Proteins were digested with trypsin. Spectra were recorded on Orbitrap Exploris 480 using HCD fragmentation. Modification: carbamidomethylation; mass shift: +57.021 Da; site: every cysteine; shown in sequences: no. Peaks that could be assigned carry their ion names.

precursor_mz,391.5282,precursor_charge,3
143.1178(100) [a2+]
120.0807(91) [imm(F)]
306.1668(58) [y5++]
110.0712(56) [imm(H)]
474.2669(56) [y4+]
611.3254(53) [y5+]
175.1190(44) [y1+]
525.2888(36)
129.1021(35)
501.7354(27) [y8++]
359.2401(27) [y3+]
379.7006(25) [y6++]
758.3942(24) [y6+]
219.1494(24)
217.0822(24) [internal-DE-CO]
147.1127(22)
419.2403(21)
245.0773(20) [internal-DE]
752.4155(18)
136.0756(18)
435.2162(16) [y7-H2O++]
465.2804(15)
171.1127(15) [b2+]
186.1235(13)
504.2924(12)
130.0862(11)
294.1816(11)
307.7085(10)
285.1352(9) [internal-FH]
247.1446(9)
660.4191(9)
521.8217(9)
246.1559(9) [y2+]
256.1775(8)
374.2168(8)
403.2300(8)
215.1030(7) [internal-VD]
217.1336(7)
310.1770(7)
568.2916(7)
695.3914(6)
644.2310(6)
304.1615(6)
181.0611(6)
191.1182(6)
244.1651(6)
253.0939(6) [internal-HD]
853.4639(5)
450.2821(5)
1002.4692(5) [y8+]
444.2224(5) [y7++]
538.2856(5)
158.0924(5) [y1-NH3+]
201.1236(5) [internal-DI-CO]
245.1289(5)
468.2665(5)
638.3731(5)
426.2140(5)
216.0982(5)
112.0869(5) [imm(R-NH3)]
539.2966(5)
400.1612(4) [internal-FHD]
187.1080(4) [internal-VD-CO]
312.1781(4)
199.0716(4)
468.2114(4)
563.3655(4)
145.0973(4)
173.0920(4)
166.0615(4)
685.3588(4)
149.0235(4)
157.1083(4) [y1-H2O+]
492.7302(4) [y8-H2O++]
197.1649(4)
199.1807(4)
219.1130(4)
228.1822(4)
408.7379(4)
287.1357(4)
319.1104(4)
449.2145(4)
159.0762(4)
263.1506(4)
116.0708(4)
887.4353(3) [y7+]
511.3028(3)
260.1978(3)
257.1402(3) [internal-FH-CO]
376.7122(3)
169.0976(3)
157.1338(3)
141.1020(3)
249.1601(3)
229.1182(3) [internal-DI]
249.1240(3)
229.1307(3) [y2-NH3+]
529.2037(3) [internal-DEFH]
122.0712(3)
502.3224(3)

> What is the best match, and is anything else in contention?
1. AVDEFHDIAR | 99%